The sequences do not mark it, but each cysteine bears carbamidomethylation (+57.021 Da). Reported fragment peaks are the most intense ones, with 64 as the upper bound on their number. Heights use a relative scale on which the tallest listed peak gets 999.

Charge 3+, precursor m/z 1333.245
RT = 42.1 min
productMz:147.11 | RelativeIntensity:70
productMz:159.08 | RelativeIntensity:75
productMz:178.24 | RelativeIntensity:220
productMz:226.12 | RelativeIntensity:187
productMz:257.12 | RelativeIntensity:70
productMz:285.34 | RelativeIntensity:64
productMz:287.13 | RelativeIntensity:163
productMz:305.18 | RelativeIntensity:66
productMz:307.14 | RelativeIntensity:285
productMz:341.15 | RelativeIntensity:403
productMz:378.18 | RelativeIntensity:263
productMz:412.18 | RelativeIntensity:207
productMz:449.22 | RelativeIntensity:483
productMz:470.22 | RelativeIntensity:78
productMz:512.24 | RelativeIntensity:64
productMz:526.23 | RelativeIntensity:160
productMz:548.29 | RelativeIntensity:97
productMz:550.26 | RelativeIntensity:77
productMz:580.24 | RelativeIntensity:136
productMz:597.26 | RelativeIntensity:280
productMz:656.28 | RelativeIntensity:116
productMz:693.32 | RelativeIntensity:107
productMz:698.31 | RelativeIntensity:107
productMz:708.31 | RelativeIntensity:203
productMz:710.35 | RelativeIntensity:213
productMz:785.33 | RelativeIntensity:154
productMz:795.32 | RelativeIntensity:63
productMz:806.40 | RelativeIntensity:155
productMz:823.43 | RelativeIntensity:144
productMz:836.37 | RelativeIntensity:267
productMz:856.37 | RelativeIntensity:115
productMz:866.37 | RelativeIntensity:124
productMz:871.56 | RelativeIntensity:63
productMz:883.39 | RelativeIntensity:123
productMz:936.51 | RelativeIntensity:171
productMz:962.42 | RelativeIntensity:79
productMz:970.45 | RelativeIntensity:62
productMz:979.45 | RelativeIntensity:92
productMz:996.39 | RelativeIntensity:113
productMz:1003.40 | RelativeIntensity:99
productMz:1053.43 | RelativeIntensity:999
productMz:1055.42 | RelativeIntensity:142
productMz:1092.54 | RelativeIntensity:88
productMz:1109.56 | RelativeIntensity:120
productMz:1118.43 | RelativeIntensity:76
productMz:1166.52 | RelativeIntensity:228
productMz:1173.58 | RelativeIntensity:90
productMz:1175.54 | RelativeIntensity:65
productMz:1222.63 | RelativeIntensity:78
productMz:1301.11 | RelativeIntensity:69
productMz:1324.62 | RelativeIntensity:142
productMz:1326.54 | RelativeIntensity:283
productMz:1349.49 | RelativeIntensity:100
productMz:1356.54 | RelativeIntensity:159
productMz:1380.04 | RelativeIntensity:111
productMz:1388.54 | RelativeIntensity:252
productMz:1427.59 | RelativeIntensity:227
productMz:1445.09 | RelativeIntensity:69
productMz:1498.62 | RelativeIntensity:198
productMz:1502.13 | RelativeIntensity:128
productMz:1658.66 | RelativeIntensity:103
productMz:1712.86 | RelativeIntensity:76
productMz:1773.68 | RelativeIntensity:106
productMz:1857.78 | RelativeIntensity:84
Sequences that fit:
1. TGQPQDANAILIPKEDADEAM[Oxidation]DCATCIGCGACVAACK (prob. 0.99)
Intensity explained: 69%
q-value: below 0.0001
Stretches of unproven order: T1-G2, P4-Q5, D6-A7, N8-A9, P13-M21, G28-C29, G30-A31
Assigned peaks: 147.11 y(1) | 159.08 b(2) | 226.12 QP internal | 257.12 ANA internal | 287.13 b(3) | 307.14 y(2) | 341.15 PQD internal | 378.18 y(3) | 412.18 PQDA internal | 449.22 y(4) | 470.22 PKED internal | 512.24 b(5) | 526.23 PQDAN internal | 548.29 y(5) | 597.26 PQDANA internal | 656.28 PKEDAD internal | 698.31 b(7) | 708.31 y(6) | 795.32 b(8)-NH3 | 836.37 y(8) | 866.37 b(9)-NH3 | 883.39 b(9) | 979.45 b(10)-NH3 | 1053.43 y(10) | 1109.56 b(11) | 1166.52 y(11) | 1222.63 b(12) | 1326.54 y(12) | 1356.54 y(25)-CH4SO^2 | 1380.04 y(25)-NH3^2 | 1388.54 y(25)^2 | 1427.59 y(13) | 1445.09 y(26)^2 | 1498.62 y(14) | 1658.66 y(15) | 1773.68 y(16)

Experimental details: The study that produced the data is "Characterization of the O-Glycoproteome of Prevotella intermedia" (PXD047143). Taxon: Prevotella intermedia ATCC 25611 = DSM 20706. Sample conditions: strain: ATCC 25611. Cleavage enzyme: trypsin. What were the spectra measured on? Orbitrap Fusion Lumos.